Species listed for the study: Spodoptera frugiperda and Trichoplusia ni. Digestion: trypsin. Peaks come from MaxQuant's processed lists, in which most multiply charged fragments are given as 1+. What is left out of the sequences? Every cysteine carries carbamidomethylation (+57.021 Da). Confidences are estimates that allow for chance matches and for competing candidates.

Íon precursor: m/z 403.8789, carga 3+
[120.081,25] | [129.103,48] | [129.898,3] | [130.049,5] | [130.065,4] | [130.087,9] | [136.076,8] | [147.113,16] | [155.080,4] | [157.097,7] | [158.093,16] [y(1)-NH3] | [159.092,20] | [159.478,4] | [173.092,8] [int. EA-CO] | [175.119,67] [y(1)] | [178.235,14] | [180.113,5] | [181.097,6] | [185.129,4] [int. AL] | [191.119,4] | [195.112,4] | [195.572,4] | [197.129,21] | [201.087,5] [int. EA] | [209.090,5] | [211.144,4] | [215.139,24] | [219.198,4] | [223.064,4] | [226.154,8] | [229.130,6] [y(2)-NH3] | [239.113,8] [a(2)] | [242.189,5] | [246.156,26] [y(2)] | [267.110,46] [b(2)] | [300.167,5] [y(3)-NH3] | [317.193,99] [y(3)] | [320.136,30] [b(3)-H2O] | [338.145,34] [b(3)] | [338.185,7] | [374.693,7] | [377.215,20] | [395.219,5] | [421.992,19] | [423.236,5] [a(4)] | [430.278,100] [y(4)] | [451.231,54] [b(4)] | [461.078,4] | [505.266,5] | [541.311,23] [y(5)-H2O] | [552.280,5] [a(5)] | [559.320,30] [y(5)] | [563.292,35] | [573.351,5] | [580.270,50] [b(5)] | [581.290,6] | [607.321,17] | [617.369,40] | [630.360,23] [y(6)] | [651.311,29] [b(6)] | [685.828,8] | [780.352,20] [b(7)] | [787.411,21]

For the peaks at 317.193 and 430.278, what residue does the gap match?
Subtraction gives 113.085, which matches the residue mass of leucine or isoleucine (L/I) (113.084).

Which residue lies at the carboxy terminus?
It is arginine (R).

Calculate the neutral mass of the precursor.
1208.615 Da, calculated as (m/z − 1.00728) × 3.

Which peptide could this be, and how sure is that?
- HEALEAELAAR (0.99)

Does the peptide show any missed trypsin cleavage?
Zero missed sites.

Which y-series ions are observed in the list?
y1, y2, y3, y4, y5 and y6.

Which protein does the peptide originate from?
Spectrin alpha chain isoform X1 (LOC118262349, A0A9R0DVP7, Spodoptera frugiperda), residues 1885 to 1895 (shared; other genes: 1).